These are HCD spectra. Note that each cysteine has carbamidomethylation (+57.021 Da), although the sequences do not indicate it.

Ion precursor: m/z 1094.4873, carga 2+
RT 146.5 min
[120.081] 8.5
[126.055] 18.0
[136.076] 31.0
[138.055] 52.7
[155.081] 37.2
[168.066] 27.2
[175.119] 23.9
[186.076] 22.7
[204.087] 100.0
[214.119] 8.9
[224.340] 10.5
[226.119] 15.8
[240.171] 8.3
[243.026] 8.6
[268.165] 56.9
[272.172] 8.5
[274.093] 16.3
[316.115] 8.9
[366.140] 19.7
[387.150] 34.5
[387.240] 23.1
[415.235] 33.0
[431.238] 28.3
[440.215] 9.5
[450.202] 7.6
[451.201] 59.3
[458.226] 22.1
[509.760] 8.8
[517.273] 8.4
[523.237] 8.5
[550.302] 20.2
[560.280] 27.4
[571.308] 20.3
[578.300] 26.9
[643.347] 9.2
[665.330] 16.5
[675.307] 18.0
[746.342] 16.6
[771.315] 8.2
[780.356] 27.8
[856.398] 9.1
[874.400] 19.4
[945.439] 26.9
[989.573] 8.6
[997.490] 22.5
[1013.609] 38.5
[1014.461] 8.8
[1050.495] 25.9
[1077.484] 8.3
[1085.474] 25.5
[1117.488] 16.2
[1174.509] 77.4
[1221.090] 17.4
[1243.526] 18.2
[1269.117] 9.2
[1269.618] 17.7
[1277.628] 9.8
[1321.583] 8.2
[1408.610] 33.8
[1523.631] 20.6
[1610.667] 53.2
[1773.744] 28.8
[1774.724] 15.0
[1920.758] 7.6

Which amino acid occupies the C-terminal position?
R, that is, arginine.

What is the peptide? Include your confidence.
PGIFYSDSFGGDAQADEGQAR
Estimated confidence: 0.99

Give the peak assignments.
* 175.119 = y1
* 431.238 = y4
* 560.280 = y5
* 675.307 = y6
* 746.342 = y7
* 874.400 = y8
* 945.439 = y9
* 1117.488 = y11
* 1174.509 = y12
* 1321.583 = y13
* 1408.610 = y14
* 1523.631 = y15
* 1610.667 = y16
* 1773.744 = y17
* 155.081 = b2
* 268.165 = b3
* 415.235 = b4
* 578.300 = b5
* 665.330 = b6
* 780.356 = b7
* 1014.461 = b9
* 1243.526 = b12
* 856.398 = y8-H2O
* 240.171 = a3
* 387.240 = a4
* 550.302 = a5
* 1085.474 = prec-H2O++
* 316.115 = internal ADE
* 120.081 = immonium F
* 136.076 = immonium Y

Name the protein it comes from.
DNA replication licensing factor MCM5 (MCM5, P33992), residues 7 to 27.

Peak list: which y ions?
y1, y4, y5, y6, y7, y8, y9, y11, y12, y13, y14, y15, y16 and y17.

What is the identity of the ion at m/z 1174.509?
The ion at m/z 1174.509 is y12, corresponding to the last 12 residues (GGDAQADEGQAR), charge 1+.

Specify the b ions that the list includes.
b2, b3, b4, b5, b6, b7, b9 and b12.